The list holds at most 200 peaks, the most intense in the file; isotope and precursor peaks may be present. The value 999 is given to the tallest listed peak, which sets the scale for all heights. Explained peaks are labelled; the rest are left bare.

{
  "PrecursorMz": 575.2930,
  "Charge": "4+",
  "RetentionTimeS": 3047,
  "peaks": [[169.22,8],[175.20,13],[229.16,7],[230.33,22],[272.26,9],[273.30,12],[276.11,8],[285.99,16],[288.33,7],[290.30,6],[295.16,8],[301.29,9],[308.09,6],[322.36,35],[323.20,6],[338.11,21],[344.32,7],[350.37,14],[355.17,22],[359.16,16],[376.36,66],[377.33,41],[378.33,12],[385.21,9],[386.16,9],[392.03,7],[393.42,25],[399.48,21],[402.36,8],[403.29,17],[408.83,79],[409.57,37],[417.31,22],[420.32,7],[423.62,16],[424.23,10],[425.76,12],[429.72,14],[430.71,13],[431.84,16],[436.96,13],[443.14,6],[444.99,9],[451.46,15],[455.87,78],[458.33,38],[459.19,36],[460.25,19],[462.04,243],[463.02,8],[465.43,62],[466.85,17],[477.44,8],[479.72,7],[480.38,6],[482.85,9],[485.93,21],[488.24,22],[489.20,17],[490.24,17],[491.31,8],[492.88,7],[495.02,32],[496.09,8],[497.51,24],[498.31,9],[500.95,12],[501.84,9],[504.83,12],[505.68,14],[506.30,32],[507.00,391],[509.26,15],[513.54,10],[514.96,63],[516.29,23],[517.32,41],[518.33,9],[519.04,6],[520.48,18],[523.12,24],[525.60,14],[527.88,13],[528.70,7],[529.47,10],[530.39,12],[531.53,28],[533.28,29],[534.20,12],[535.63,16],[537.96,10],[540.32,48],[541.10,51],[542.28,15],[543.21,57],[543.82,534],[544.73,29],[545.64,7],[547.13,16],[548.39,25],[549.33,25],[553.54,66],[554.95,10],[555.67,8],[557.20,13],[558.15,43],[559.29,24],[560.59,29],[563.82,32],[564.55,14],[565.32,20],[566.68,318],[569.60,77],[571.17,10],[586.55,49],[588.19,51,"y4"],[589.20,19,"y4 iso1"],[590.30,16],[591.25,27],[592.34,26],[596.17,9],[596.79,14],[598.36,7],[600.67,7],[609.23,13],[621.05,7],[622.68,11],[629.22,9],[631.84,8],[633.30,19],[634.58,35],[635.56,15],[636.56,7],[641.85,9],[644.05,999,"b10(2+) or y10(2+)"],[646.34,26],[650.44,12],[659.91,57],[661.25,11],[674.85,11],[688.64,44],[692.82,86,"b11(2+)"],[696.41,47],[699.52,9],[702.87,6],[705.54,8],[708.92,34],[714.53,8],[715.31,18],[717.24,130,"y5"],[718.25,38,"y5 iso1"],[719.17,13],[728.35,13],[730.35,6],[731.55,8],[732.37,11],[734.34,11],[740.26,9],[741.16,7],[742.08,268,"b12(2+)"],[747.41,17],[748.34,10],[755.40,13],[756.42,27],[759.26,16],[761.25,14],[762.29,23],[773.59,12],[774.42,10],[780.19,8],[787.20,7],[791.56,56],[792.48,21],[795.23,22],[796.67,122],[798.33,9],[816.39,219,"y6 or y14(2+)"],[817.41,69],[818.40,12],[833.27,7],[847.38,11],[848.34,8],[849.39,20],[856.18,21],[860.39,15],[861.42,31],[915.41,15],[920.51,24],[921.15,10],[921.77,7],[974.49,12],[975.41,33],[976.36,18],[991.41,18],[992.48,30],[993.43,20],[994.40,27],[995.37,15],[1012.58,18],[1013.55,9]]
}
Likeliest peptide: [TMT6plex]-RPPSATATC[Carbamidomethyl]DPVVEEHFR (prob. 0.99)
Formula: C96[13C]4H157N28[15N]O31S
Theoretical neutral mass: 2297.1426 Da
Intensity explained: 26%
Residues the ladder does not order: R1-P11, E15-R18

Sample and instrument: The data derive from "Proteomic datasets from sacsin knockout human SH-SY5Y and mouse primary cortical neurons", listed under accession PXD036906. Taxon: Mus musculus. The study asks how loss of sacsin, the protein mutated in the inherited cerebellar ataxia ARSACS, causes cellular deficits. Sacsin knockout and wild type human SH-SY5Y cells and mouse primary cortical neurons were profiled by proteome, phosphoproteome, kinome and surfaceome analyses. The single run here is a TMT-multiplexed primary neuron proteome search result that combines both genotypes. Peptides were produced with trypsin as the protease. The spectra were recorded with CID fragmentation. Low-resolution MS/MS; allow 0.5 m/z on fragment masses.